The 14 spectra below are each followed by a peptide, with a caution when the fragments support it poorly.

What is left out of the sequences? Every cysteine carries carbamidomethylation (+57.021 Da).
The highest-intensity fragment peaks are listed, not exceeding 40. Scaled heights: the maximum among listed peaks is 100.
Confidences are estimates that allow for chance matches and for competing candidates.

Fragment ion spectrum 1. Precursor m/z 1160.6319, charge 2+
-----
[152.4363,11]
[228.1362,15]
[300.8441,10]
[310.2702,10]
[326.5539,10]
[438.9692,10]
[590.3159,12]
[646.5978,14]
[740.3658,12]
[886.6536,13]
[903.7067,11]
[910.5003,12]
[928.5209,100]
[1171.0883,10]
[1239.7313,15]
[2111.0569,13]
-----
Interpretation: NLNPVWDEIVVLPIQSLDQK
Match probability: 0.60
Alternative assignments: none of these - 0.40
Peak assignments:
m/z 228.1362: b2+
m/z 590.3159: y5+
m/z 740.3658: internal PVWDEI
m/z 910.5003: y8-H2O+
m/z 928.5209: y8+
m/z 1239.7313: y11+

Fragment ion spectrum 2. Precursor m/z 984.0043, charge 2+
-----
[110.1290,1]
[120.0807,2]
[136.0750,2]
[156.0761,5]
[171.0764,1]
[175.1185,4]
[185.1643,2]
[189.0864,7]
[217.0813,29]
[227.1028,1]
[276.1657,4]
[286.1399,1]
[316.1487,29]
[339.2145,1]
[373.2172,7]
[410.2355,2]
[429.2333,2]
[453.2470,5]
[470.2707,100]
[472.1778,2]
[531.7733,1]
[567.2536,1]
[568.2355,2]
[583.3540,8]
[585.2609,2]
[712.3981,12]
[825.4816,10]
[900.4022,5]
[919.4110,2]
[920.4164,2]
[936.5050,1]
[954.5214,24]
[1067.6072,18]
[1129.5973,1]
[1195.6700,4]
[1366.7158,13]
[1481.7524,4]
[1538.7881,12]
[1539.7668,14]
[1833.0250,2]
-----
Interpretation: SEVIGDGNQIEIEIPPTR
Match probability: 0.99
Peak assignments:
m/z 175.1185: y1+
m/z 189.0864: a2+
m/z 217.0813: b2+
m/z 276.1657: y2+
m/z 286.1399: internal IGD
m/z 316.1487: b3+
m/z 373.2172: y3+
m/z 429.2333: b4+
m/z 453.2470: y4-NH3+
m/z 470.2707: y4+
m/z 583.3540: y5+
m/z 712.3981: y6+
m/z 825.4816: y7+
m/z 900.4022: b9+
m/z 936.5050: y8-H2O+
m/z 954.5214: y8+
m/z 1067.6072: y9+
m/z 1195.6700: y10+
m/z 1366.7158: y12+
m/z 1481.7524: y13+
m/z 1538.7881: y14+

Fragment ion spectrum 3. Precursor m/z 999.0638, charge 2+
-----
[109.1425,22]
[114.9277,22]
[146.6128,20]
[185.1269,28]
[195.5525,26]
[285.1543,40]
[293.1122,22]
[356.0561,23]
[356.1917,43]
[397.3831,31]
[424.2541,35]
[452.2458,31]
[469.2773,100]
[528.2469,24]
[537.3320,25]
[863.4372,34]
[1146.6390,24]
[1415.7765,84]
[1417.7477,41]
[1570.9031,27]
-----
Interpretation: AIGNIIPLQTLWMANTIK
Match probability: 0.90
Peak assignments:
m/z 185.1269: b2+
m/z 285.1543: internal IGN
m/z 356.1917: b4+
m/z 452.2458: b5-NH3+
m/z 469.2773: b5+
m/z 863.4372: y7+
m/z 1415.7765: y12+

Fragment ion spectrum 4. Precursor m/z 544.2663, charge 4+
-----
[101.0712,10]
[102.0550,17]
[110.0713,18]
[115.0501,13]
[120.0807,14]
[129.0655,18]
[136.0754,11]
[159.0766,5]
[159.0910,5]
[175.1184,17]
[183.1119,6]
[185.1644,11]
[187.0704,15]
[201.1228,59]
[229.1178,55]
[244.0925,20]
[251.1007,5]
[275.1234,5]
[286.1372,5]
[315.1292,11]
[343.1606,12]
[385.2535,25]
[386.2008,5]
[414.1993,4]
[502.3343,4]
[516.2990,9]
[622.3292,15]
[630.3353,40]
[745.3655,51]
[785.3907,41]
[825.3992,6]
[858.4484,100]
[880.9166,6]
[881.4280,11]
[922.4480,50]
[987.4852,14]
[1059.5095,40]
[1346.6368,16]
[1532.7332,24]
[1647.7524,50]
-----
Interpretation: AGGEVIDSVTWHHYYLNGR
Match probability: 0.99
Peak assignments:
m/z 101.0712: a2+
m/z 102.0550: Imm-E
m/z 110.0713: Imm-H
m/z 129.0655: b2+
m/z 136.0754: Imm-Y
m/z 159.0910: Imm-W
m/z 175.1184: y1+
m/z 244.0925: internal GGE
m/z 286.1372: internal GEV
m/z 315.1292: b4+
m/z 343.1606: internal GGEV
m/z 386.2008: a5+
m/z 414.1993: b5+
m/z 622.3292: y5+
m/z 785.3907: y6+
m/z 922.4480: y7+
m/z 1059.5095: y8+
m/z 1346.6368: y10+
m/z 1532.7332: y12+
m/z 1647.7524: y13+

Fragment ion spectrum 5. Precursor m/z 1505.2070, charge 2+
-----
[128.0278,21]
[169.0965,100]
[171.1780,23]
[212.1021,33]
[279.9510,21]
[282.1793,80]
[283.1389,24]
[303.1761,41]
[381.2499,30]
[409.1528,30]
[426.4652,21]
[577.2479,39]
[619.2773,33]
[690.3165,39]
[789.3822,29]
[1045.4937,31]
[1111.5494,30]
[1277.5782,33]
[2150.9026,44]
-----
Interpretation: YMNPAIVAPDGFDIIDMTAGGQINSDQR
Match probability: 0.90
Peak assignments:
m/z 282.1793: internal PAI
m/z 283.1389: internal NPA
m/z 303.1761: y2+
m/z 381.2499: internal PAIV
m/z 409.1528: b3+
m/z 577.2479: b5+
m/z 619.2773: y5+
m/z 690.3165: b6+
m/z 789.3822: b7+
m/z 1045.4937: y10+
m/z 1277.5782: y12+

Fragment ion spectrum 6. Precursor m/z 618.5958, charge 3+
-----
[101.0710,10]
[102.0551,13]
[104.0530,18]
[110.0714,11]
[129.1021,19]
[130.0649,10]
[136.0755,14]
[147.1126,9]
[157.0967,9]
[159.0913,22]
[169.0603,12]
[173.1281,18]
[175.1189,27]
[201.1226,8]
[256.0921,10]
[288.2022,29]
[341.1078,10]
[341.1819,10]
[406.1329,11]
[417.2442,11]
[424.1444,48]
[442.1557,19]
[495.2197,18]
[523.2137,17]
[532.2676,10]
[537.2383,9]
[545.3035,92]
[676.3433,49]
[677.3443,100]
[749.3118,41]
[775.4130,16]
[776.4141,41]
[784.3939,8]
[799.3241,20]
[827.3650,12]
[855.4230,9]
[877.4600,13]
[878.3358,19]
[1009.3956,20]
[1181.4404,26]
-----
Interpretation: QGWTTVGDMEGCGHYR
Match probability: 0.90
Peak assignments:
m/z 101.0710: a1+
m/z 102.0551: Imm-E
m/z 104.0530: Imm-M
m/z 110.0714: Imm-H
m/z 136.0755: Imm-Y
m/z 159.0913: Imm-W
m/z 169.0603: b2-NH3+
m/z 175.1189: y1+
m/z 532.2676: y4+
m/z 749.3118: y6+
m/z 827.3650: b8-H2O+
m/z 1009.3956: y8+
m/z 1181.4404: y10+

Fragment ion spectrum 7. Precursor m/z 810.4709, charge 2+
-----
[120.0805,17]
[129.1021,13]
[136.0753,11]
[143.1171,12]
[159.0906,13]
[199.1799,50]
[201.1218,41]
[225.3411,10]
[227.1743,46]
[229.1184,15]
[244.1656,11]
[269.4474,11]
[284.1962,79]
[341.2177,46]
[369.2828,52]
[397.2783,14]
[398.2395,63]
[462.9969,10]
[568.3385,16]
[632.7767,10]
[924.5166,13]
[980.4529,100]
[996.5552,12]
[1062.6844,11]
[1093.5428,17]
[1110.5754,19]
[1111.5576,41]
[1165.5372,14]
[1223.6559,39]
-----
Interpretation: ILGIIDAIQDAVGPPK
Match probability: 0.99
Peak assignments:
m/z 129.1021: y1-H2O+
m/z 199.1799: a2+
m/z 201.1218: internal ID-CO
m/z 227.1743: b2+
m/z 229.1184: internal ID
m/z 244.1656: y2+
m/z 284.1962: b3+
m/z 341.2177: y3+
m/z 369.2828: a4+
m/z 397.2783: b4+
m/z 398.2395: y4+
m/z 568.3385: y6+
m/z 924.5166: y9+
m/z 1093.5428: y11-NH3+
m/z 1110.5754: y11+
m/z 1223.6559: y12+

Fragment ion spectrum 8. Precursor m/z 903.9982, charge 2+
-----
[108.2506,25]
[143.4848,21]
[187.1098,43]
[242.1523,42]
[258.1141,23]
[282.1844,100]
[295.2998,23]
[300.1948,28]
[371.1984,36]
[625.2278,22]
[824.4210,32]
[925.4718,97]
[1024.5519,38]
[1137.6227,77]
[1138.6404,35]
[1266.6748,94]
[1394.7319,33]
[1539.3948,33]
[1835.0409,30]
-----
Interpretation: VSIIQELVTNYEASLK
Match probability: 0.90
Peak assignments:
m/z 187.1098: b2+
m/z 242.1523: internal IQ
m/z 282.1844: b3-H2O+
m/z 300.1948: b3+
m/z 371.1984: internal IQE
m/z 824.4210: y7+
m/z 925.4718: y8+
m/z 1137.6227: y10+
m/z 1266.6748: y11+
m/z 1394.7319: y12+

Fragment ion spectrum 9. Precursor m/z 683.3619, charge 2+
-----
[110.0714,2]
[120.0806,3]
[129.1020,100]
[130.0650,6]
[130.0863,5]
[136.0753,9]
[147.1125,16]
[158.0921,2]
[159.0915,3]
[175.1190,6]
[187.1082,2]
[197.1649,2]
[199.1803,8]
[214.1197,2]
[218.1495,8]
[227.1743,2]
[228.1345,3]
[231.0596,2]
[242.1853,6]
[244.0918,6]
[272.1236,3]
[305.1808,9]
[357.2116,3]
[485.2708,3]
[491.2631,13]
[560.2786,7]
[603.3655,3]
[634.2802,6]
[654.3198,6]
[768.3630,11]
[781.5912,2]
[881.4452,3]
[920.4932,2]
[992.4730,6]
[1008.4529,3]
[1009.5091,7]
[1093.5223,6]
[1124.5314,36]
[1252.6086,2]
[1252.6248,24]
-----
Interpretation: IKDQLNYWSAK
Match probability: 0.99
Peak assignments:
m/z 129.1020: y1-H2O+
m/z 130.0863: y1-NH3+
m/z 136.0753: Imm-Y
m/z 147.1125: y1+
m/z 159.0915: Imm-W
m/z 218.1495: y2+
m/z 228.1345: internal LN
m/z 242.1853: b2+
m/z 244.0918: internal DQ
m/z 305.1808: y3+
m/z 357.2116: b3+
m/z 485.2708: b4+
m/z 491.2631: y4+
m/z 654.3198: y5+
m/z 768.3630: y6+
m/z 881.4452: y7+
m/z 992.4730: y8-NH3+
m/z 1009.5091: y8+
m/z 1124.5314: y9+
m/z 1252.6248: y10+

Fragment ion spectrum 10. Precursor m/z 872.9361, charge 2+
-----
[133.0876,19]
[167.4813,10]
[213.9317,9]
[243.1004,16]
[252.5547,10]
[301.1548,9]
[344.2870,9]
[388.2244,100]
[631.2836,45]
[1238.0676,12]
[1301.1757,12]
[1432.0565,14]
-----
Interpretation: [Acetyl]-AELQM[Oxidation]LLEEEIPSGK
Match probability: 0.60
Alternative assignments: none of these - 0.40
Peak assignments:
m/z 243.1004: b2+
m/z 388.2244: y4+
m/z 631.2836: b5+

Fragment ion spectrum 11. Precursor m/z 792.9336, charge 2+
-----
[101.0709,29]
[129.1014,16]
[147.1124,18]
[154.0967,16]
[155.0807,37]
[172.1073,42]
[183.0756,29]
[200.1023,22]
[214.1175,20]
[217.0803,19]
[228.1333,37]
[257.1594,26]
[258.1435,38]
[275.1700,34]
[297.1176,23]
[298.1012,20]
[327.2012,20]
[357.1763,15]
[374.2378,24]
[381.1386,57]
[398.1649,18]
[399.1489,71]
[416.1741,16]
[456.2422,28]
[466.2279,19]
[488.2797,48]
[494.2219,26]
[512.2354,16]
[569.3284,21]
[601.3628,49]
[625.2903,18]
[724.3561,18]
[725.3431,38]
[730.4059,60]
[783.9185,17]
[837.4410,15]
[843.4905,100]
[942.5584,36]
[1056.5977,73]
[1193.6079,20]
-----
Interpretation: QADTLNVIELNVQK
Match probability: 0.99
Peak assignments:
m/z 101.0709: a1+
m/z 129.1014: y1-H2O+
m/z 147.1124: y1+
m/z 172.1073: a2+
m/z 183.0756: b2-NH3+
m/z 200.1023: b2+
m/z 214.1175: internal NV
m/z 217.0803: internal DT
m/z 228.1333: internal LN
m/z 257.1594: y2-H2O+
m/z 258.1435: y2-NH3+
m/z 275.1700: y2+
m/z 297.1176: b3-H2O+
m/z 298.1012: b3-NH3+
m/z 327.2012: internal LNV
m/z 357.1763: internal ELN
m/z 374.2378: y3+
m/z 398.1649: b4-H2O+
m/z 399.1489: b4-NH3+
m/z 416.1741: b4+
m/z 456.2422: internal NVIE
m/z 488.2797: y4+
m/z 512.2354: b5-NH3+
m/z 601.3628: y5+
m/z 625.2903: b6-H2O+
m/z 724.3561: b7-H2O+
m/z 725.3431: b7-NH3+
m/z 730.4059: y6+
m/z 783.9185: precursor-H2O++
m/z 837.4410: b8-H2O+
m/z 843.4905: y7+
m/z 942.5584: y8+
m/z 1056.5977: y9+
m/z 1193.6079: b11-H2O+

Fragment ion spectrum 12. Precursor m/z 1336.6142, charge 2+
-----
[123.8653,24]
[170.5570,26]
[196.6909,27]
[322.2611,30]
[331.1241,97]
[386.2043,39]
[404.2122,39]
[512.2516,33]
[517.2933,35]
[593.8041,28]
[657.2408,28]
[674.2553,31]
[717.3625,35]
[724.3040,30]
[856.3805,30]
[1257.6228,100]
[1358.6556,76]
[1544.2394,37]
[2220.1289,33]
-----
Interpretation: DTNVDEPVEWETPDLSQAEIEQK
Match probability: 0.90
Peak assignments:
m/z 331.1241: b3+
m/z 386.2043: y3-H2O+
m/z 404.2122: y3+
m/z 517.2933: y4+
m/z 657.2408: b6-NH3+
m/z 674.2553: b6+
m/z 717.3625: y6+
m/z 1257.6228: y11+
m/z 1358.6556: y12+

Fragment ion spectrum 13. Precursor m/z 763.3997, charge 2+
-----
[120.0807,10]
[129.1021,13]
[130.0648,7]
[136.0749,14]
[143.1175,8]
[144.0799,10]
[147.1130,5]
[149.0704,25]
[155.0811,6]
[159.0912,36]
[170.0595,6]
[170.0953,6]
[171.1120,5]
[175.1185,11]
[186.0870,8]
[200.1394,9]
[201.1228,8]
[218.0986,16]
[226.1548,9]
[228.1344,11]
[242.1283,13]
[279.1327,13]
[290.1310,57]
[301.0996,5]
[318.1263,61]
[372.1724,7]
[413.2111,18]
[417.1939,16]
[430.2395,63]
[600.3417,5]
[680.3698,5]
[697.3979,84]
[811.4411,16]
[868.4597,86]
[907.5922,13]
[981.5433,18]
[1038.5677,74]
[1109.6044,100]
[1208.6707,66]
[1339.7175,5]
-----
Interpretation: WMVAGLGNPGLPGTR
Match probability: 0.99
Peak assignments:
m/z 143.1175: internal VA-CO
m/z 155.0811: internal PG
m/z 159.0912: Imm-W
m/z 171.1120: internal VA
m/z 175.1185: y1+
m/z 228.1344: internal VAG
m/z 290.1310: a2+
m/z 318.1263: b2+
m/z 413.2111: y4-NH3+
m/z 417.1939: b3+
m/z 430.2395: y4+
m/z 600.3417: y6+
m/z 680.3698: y7-NH3+
m/z 697.3979: y7+
m/z 811.4411: y8+
m/z 868.4597: y9+
m/z 981.5433: y10+
m/z 1038.5677: y11+
m/z 1109.6044: y12+
m/z 1208.6707: y13+
m/z 1339.7175: y14+

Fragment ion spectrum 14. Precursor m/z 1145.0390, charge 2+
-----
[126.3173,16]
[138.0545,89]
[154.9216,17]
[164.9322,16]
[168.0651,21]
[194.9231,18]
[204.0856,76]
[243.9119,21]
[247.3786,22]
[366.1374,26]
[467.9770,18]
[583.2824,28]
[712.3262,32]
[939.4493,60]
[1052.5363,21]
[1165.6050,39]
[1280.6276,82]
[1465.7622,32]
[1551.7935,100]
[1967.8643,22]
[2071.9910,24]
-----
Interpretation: SSMGM[Oxidation]DISAIDLINIESFSSR
Match probability: 0.45
Alternative assignments: SSM[Oxidation]GMDISAIDLINIESFSSR - 0.40
Peak assignments for the leading candidate:
m/z 583.2824: y5+
m/z 712.3262: y6+
m/z 939.4493: y8+
m/z 1052.5363: y9+
m/z 1165.6050: y10+
m/z 1280.6276: y11+
m/z 1551.7935: y14+

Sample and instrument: This sample is of Homo sapiens origin. The digest was prepared with trypsin. These spectra were measured on Q Exactive. Fragments with a clear isotope pattern were recalculated as singly charged ions.